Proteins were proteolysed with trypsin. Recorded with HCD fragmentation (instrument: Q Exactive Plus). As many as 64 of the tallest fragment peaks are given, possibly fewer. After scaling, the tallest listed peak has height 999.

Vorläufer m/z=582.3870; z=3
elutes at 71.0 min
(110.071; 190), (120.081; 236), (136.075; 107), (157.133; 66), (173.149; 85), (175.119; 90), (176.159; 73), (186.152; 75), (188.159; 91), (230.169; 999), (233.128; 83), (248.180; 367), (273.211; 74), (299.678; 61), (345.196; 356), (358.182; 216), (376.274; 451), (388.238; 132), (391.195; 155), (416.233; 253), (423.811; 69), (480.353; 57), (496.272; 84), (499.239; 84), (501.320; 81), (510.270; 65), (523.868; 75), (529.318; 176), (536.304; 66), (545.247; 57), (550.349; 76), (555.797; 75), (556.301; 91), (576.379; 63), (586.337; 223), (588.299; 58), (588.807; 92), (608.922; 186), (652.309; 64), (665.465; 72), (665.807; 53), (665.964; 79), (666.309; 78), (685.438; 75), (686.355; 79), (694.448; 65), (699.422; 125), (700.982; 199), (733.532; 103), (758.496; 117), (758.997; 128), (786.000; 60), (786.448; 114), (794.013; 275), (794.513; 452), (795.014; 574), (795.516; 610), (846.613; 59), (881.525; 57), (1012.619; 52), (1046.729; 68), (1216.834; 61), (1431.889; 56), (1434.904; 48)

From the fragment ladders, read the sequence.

The precursor m/z of 582.3870 at charge 3+ translates to a neutral mass of 1744.139 Da.

The y ladder begins at 19.018 (water plus a proton) and is read from the C-terminus:
y1 376.274: +357.256 = K(+229.16)
y2 733.532: +357.258 = K(+229.16)
y3 846.613: +113.081 = L/I
y5 1046.729: +200.116 = a gap consistent with L/I + S, or T + V
y7 1216.834: +170.105 = a gap consistent with A + V, or G + L/I
Difference between MH+ and the last y ion: 528.31 = a gap consistent with L/I + W, after taking off the terminal +229.16

b fragments, read from the N-terminus, starting with one proton (1.007):
b1 345.196: +344.189 = D with the terminal +229.16
b2 416.233: +71.037 = A
b3 529.318: +113.085 = L/I
b4 586.337: +57.019 = G
b5 699.422: +113.085 = L/I
b6 786.448: +87.026 = S
b8 1012.619: +226.171 = a mass that would fit L/I + L/I
From: last b ion; to: whole peptide (MH+ - H2O); difference: 714.52 = a mass that would fit K(+229.16) + K(+229.16)

Between the cleavages of b 786.448 and y 846.613, by the precursor mass: 113.09 = L/I

Peptide matched to the spectrum: [TMT6plex]-DAIGISLLK[TMT6plex]K[TMT6plex], computed mass 1744.143 Da. The mass differences alone cannot distinguish L from I.

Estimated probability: 99%
Peak assignments:
376.274: y1
733.532: y2
846.613: y3
423.811: y3^2
480.353: y4^2
1046.729: y5
523.868: y5^2
1216.834: y7
608.922: y7^2
665.465: y8^2
700.982: y9^2
345.196: b1
416.233: b2
529.318: b3
586.337: b4
699.422: b5
786.448: b6
1012.619: b8
685.438: b9^2
881.525: b7-18
388.238: a2
501.320: a3
576.379: precursor-18^3
230.169: intact tag
665.964: y8^2 isotope